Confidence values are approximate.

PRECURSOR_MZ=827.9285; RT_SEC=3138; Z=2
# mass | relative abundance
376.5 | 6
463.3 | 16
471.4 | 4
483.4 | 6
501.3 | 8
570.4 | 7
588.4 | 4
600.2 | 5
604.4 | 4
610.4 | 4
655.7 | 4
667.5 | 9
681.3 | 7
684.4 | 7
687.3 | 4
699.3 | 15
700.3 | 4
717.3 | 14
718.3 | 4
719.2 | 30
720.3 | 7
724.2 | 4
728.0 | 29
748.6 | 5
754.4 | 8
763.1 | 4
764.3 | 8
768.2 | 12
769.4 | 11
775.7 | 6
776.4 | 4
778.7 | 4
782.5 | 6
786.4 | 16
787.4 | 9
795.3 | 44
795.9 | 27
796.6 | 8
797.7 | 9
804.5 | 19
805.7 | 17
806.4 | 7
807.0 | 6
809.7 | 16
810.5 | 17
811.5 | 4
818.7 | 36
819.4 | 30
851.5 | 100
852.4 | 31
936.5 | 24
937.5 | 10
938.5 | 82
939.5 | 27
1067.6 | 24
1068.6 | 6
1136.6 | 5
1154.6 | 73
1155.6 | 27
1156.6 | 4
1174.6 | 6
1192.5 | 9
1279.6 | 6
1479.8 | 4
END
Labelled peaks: 376.5: y1+ | 463.3: y2+ | 610.4: y3+ | 667.5: y4+ | 754.4: y5+ | 851.5: y6+ | 938.5: y7+ | 1067.6: y8+ | 1154.6: y9+ | 684.4: y12++ | 728.0: y13++ | 501.3: b6+ | 588.4: b7+ | 717.3: b8+ | 804.5: b9+ | 1192.5: b13+ | 1279.6: b14+ | 1136.6: y9-H2O+ | 483.4: b6-H2O+ | 570.4: b7-H2O+ | 699.3: b8-H2O+ | 786.4: b9-H2O+ | 1174.6: b13-H2O+ | 776.4: a9+ | 818.7: precursor-H2O++ | 700.3: b8-H2O+ iso1 | 718.3: b8+ iso1 | 787.4: b9-H2O+ iso1 | 852.4: y6+ iso1 | 939.5: y7+ iso1 | 1068.6: y8+ iso1 | 1155.6: y9+ iso1
Proposed peptides:
* VTSGGVSESPSGFSK(+229.16) - firm, 99%
PTMs: a TMT 6/10/11-plex tag on K15 | Chemical formula: C68[13C]4H116N17[15N]O26 | Mass error: +0.7 ppm | Explained intensity: 64% | Bonds covered: 11 of 14 | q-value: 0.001 | From protein: Serine/threonine-protein kinase Chk1 (CHEK1, O14757) | Protein's organism: Homo sapiens | Measured neutral mass: 1653.842 Da

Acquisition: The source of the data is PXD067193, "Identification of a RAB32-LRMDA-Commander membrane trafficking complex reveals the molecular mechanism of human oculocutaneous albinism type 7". The sample material stems from Homo sapiens. Proteolytic enzyme: trypsin. The spectra were recorded with CID fragmentation. The fragment scans are low resolution (about ±0.5 m/z).